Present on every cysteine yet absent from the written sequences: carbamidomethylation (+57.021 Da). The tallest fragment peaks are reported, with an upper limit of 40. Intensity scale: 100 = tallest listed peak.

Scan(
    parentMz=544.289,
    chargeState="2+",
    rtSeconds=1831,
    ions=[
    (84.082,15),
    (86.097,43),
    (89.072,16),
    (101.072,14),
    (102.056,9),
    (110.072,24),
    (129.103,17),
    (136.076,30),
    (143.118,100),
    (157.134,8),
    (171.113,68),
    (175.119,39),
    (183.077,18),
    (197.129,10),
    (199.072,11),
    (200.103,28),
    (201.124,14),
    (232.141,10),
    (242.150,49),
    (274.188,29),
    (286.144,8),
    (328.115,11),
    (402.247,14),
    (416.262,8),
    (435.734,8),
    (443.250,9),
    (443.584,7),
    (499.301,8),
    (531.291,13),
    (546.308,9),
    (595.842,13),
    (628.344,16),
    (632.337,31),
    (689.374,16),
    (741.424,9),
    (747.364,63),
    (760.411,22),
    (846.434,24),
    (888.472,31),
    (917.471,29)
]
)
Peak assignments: y1 at 175.119; y2 at 232.141; y4 at 402.247; y5 at 531.291; y6 at 632.337; y7 at 747.364; y8 at 846.434; y9 at 917.471; b2 at 171.113; b3 at 242.150; a2 at 143.118; immonium L/I at 86.097; immonium E at 102.056
Sequences that fit:
  GIAVDTEAVGR - very strong
Mods: none | Formula: C45H78N14O17 | Theoretical neutral mass: 1086.5669 Da | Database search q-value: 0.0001 | Organism: Frankia alni | Observed mass: 1086.563 Da

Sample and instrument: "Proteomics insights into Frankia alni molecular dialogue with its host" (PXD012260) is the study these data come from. The biological material was derived from Frankia alni ACN14a. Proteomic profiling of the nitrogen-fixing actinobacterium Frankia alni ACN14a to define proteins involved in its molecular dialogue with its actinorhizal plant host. The sample: strain: ACN14a. Enzymatic digestion was performed using trypsin. Instrument for these spectra: Q Exactive.